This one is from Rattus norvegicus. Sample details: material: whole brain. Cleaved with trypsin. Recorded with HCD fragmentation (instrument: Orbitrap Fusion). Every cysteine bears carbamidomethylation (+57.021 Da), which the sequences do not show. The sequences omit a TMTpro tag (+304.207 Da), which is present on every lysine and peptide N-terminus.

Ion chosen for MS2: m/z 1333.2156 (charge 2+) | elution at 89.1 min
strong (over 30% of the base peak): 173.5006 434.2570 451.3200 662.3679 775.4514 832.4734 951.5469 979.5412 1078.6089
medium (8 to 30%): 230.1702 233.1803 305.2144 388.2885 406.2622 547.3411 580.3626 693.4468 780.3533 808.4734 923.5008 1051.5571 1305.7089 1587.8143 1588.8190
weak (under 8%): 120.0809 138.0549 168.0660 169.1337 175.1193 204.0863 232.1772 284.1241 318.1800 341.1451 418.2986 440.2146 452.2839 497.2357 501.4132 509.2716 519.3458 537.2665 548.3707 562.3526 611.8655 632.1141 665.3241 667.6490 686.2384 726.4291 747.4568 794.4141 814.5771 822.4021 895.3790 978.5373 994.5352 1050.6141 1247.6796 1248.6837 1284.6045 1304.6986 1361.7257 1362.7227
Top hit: EIDLGFVPEGGPVGADDIEK, probability 0.99
Mods: only the fixed ones
Error: +0.9 ppm
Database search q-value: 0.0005
Source protein: MIA SH3 domain ER export factor 3 (Mia3, A0ABK0LMS4)
Location: 1126-1145
Protein's organism: Rattus norvegicus
Residues the ladder does not order: P8-E9, P12-V13
Annotated peaks:
* 451.3200 = y1
* 580.3626 = y2
* 693.4468 = y3
* 808.4734 = y4
* 923.5008 = y5
* 994.5352 = y6
* 1051.5571 = y7
* 1247.6796 = y9
* 1587.8143 = y13
* 794.4141 = y13++
* 434.2570 = b1
* 547.3411 = b2
* 662.3679 = b3
* 775.4514 = b4
* 832.4734 = b5
* 979.5412 = b6
* 1078.6089 = b7
* 1304.6986 = b9
* 1361.7257 = b10
* 562.3526 = y2-H2O
* 406.2622 = a1
* 519.3458 = a2
* 747.4568 = a4
* 951.5469 = a6
* 1050.6141 = a7
* 284.1241 = PEG internal
* 318.1800 = LGF internal
* 341.1451 = PEGG internal
* 440.2146 = PVGAD internal
* 537.2665 = PEGGPV internal
* 120.0809 = immonium F
* 305.2144 = whole tag
* 1248.6837 = y9 isotope
* 1305.7089 = b9 isotope
* 1362.7227 = b10 isotope
* 1588.8190 = y13 isotope